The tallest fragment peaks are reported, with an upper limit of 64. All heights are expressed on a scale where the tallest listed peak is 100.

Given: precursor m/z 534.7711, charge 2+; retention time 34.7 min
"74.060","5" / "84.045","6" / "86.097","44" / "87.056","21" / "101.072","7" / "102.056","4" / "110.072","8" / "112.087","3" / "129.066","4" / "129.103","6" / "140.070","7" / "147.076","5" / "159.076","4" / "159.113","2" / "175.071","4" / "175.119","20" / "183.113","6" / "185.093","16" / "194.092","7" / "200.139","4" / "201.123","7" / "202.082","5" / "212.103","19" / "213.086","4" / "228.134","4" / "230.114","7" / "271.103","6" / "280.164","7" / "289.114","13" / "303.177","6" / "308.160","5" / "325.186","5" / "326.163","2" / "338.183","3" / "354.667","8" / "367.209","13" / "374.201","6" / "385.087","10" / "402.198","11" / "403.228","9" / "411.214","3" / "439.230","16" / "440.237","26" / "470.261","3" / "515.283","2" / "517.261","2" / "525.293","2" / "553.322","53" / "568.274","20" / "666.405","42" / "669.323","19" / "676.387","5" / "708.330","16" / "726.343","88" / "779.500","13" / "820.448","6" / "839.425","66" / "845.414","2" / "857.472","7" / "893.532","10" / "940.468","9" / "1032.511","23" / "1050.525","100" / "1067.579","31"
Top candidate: QTLGTETYR
Estimated confidence: firm, 99%
Lower-ranked matches: -
PTMs: none | Monoisotopic mass: 1067.5247 Da | Explained intensity: 41% | Bonds covered: 8 of 8 | Protein: Importin subunit beta-1 (KPNB1, Q14974) | Protein's organism: Homo sapiens
Peaks accounted for:
"74.060","5" (Imm-T) / "84.045","6" (Imm-E-H2O) / "86.097","44" (Imm-L/I) / "87.056","21" (?) / "101.072","7" (a(1)) / "102.056","4" (Imm-E) / "110.072","8" (?) / "112.087","3" (Imm-R-NH3) / "129.066","4" (?) / "129.103","6" (?) / "140.070","7" (?) / "147.076","5" (?) / "159.076","4" (?) / "159.113","2" (?) / "175.071","4" (?) / "175.119","20" (y(1)) / "183.113","6" (?) / "185.093","16" (?) / "194.092","7" (?) / "200.139","4" (?) / "201.123","7" (?) / "202.082","5" (?) / "212.103","19" (b(2)-H2O) / "213.086","4" (b(2)-NH3) / "228.134","4" (?) / "230.114","7" (b(2)) / "271.103","6" (?) / "280.164","7" (?) / "289.114","13" (?) / "303.177","6" (?) / "308.160","5" (?) / "325.186","5" (b(3)-H2O) / "326.163","2" (?) / "338.183","3" (y(2)) / "354.667","8" (y(6)-H2O++) / "367.209","13" (?) / "374.201","6" (?) / "385.087","10" (?) / "402.198","11" (?) / "403.228","9" (?) / "411.214","3" (y(7)-H2O++) / "439.230","16" (y(3)) / "440.237","26" (?) / "470.261","3" (?) / "515.283","2" (?) / "517.261","2" (?) / "525.293","2" (?) / "553.322","53" (?) / "568.274","20" (y(4)) / "666.405","42" (?) / "669.323","19" (y(5)) / "676.387","5" (?) / "708.330","16" (y(6)-H2O) / "726.343","88" (y(6)) / "779.500","13" (?) / "820.448","6" (?) / "839.425","66" (y(7)) / "845.414","2" (?) / "857.472","7" (?) / "893.532","10" (?) / "940.468","9" (y(8)) / "1032.511","23" (?) / "1050.525","100" (?) / "1067.579","31" (?)

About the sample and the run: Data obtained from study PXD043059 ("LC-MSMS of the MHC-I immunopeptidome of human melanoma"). organism=Homo sapiens. Sample details: extract: MHC class I immunoprecipitated peptides. Enzyme field: none; sample not digested. Spectra from orbitrap.